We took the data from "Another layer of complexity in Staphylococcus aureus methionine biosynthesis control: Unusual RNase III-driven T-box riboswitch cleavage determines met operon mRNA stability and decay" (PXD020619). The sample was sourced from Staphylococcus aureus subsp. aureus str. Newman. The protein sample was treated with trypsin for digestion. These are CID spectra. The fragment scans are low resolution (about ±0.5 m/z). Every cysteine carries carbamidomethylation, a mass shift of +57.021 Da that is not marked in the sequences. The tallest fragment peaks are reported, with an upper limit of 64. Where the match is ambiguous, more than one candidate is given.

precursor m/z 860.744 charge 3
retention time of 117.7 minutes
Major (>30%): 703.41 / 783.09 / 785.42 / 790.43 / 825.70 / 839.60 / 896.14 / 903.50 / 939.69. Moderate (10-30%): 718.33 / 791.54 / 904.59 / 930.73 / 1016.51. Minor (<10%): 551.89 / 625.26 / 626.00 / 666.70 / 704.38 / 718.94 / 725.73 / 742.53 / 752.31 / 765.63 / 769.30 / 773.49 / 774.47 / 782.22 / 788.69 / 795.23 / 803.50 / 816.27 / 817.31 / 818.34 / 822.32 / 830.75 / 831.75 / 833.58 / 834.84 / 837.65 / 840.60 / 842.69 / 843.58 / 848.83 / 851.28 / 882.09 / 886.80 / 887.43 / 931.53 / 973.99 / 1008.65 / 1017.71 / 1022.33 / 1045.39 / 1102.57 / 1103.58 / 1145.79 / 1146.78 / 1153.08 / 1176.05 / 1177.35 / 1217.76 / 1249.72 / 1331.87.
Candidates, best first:
1. NN[+0.9840]GGGHLNHSLFWELLSPNSEEK (80%)
2. N[+0.9840]NGGGHLNHSLFWELLSPNSEEK (10%)
Assigned peaks, assuming the first:
m/z 703.41: y6
m/z 790.43: y7
m/z 903.50: y8
m/z 1016.51: y9
m/z 1145.79: y10
m/z 1331.87: y11
m/z 1022.33: y17^2+
m/z 1102.57: b11
m/z 551.89: b11^2+
m/z 1249.72: b12
m/z 718.33: b13^2+
m/z 783.09: b14^2+
m/z 839.60: b15^2+
m/z 896.14: b16^2+
m/z 939.69: b17^2+
m/z 1153.08: b21^2+
m/z 1217.76: b22^2+
m/z 930.73: b17-H2O^2+
m/z 704.38: y6 isotope
m/z 791.54: y7 isotope
m/z 904.59: y8 isotope
m/z 1103.58: b11 isotope
m/z 1146.78: y10 isotope